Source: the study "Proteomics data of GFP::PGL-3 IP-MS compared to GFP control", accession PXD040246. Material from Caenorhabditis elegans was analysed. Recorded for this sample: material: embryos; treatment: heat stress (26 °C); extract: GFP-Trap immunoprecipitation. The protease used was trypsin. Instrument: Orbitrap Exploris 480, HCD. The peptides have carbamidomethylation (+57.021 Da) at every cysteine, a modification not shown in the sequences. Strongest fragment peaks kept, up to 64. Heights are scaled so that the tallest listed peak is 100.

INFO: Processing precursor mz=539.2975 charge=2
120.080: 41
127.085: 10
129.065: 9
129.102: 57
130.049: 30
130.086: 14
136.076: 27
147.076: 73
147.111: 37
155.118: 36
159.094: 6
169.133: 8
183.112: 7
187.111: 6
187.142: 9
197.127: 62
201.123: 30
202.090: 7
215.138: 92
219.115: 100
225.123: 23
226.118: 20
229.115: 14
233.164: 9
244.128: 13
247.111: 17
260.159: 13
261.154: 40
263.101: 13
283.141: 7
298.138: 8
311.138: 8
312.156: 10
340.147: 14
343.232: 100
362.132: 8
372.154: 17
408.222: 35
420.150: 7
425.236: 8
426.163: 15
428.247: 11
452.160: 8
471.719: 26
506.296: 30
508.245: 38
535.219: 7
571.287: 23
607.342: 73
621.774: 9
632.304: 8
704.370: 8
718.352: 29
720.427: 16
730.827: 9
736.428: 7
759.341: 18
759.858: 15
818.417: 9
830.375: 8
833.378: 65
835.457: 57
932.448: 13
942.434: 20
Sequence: EIDITYPVK
Probability correct: 0.99
Next best: -
Modifications: none
Precursor error: +4.7 ppm
Share of listed intensity explained: 35%
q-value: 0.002
Protein: glutamate synthase (NADH) (CELE_W07E11.1, K8F7V7)
Taxon: Caenorhabditis elegans
Order taken from the database: E1-I2, P7-V8
Interpreted peaks: 147.111 y1 | 343.232 y3 | 506.296 y4 | 607.342 y5 | 720.427 y6 | 835.457 y7 | 129.102 y1-H2O | 130.086 y1-NH3 | 818.417 y7-NH3 | 225.123 b2-H2O | 340.147 b3-H2O | 215.138 a2 | 136.076 imm Y